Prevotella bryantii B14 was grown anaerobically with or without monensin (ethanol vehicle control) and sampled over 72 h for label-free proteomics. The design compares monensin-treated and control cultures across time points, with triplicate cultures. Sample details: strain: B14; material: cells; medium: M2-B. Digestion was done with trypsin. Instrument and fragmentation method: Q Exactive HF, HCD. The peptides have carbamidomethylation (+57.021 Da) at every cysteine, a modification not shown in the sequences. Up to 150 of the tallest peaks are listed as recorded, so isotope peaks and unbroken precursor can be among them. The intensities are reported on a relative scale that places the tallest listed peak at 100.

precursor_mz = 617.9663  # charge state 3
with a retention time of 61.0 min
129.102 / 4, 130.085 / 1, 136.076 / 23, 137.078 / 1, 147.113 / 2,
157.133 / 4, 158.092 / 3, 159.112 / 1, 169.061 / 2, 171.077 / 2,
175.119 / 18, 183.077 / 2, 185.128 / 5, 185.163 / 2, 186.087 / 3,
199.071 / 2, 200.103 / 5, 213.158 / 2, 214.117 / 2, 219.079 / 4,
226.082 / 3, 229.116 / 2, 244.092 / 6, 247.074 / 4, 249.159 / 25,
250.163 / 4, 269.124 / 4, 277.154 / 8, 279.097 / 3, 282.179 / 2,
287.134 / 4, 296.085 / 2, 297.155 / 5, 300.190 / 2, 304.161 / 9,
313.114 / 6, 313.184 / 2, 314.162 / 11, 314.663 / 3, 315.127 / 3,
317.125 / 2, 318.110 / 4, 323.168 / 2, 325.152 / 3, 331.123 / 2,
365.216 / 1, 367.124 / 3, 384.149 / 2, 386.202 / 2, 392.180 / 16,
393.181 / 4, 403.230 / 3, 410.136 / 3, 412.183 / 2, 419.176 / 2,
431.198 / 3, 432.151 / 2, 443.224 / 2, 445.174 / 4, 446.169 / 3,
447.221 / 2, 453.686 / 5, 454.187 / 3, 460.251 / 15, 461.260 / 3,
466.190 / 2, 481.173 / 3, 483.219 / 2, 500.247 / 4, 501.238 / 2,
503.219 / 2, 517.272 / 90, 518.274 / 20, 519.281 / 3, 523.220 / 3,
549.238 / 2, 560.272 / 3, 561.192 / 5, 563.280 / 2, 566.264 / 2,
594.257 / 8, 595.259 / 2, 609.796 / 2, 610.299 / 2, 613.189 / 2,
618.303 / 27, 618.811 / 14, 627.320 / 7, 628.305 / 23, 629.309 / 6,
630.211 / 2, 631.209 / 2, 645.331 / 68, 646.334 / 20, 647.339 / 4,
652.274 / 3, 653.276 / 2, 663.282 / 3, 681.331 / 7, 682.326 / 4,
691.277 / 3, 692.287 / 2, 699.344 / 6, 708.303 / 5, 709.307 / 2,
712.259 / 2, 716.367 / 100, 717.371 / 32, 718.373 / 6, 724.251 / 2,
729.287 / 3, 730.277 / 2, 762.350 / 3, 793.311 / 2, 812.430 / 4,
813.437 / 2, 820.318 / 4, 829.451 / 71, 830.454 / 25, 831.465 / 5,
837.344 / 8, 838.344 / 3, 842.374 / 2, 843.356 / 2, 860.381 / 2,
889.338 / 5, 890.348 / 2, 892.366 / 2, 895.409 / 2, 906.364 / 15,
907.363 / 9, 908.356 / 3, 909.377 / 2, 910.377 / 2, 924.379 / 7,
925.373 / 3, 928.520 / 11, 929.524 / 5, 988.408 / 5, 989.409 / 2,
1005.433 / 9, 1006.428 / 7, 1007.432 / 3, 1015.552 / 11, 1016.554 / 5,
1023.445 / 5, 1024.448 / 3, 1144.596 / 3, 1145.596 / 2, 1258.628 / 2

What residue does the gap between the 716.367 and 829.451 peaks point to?
It works out to 113.084, which fits leucine or isoleucine (L/I) (residue mass 113.084).

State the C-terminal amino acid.
Arginine, i.e. R.

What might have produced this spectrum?
LYDMANESVLAQGGVER (99%)

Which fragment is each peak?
{"136.076": "immonium Y", "137.078": "immonium Y M+1", "157.133": "internal LA-CO", "158.092": "y1-NH3", "175.119": "y1", "185.128": "internal LA", "185.163": "internal VL-CO", "186.087": "internal AN", "200.103": "internal AQ", "213.158": "internal VL", "214.117": "internal GGV", "219.079": "internal DM-CO", "226.082": "internal NE-H2O", "229.116": "internal VE", "244.092": "internal NE", "247.074": "internal DM", "249.159": "a2", "250.163": "a2 M+1", "277.154": "b2", "279.097": "internal YD", "282.179": "internal SVL-H2O", "287.134": "y2-NH3", "300.190": "internal SVL", "304.161": "y2", "313.114": "internal NES-H2O", "313.184": "internal LAQ", "314.162": "y6-H2O 2+", "314.663": "y6-H2O 2+ M+1", "315.127": "internal ANE", "317.125": "internal MAN", "318.110": "internal DMA", "323.168": "y6 2+", "331.123": "internal NES", "386.202": "y3-NH3", "392.180": "b3", "393.181": "b3 M+1", "403.230": "y3", "410.136": "internal YDM", "432.151": "internal DMAN", "443.224": "y4-NH3", "446.169": "internal MANE", "460.251": "y4", "481.173": "internal YDMA", "500.247": "y5-NH3", "517.272": "y5", "518.274": "y5 M+1", "519.281": "y5 M+2", "523.220": "b4", "566.264": "a5", "594.257": "b5", "595.259": "b5 M+1", "627.320": "y6-H2O", "628.305": "y6-NH3", "629.309": "y6-NH3 M+1", "645.331": "y6", "646.334": "y6 M+1", "647.339": "y6 M+2", "691.277": "b6-NH3", "692.287": "b6-NH3 M+1", "699.344": "y7-NH3", "708.303": "b6", "709.307": "b6 M+1", "716.367": "y7", "717.371": "y7 M+1", "718.373": "y7 M+2", "812.430": "y8-NH3", "813.437": "y8-NH3 M+1", "820.318": "b7-NH3", "829.451": "y8", "830.454": "y8 M+1", "831.465": "y8 M+2", "837.344": "b7", "838.344": "b7 M+1", "906.364": "b8-H2O", "907.363": "b8-H2O M+1", "924.379": "b8", "928.520": "y9", "929.524": "y9 M+1", "1005.433": "b9-H2O", "1015.552": "y10", "1016.554": "y10 M+1", "1023.445": "b9", "1024.448": "b9 M+1", "1144.596": "y11", "1145.596": "y11 M+1", "1258.628": "y12"}

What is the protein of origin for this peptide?
Acetate kinase (ackA, D8DU70), residues 17 to 33.

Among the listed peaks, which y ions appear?
y1, y2, y3, y4, y5, y6, y7, y8, y9, y10, y11 and y12.

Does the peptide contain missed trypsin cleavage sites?
The peptide contains none.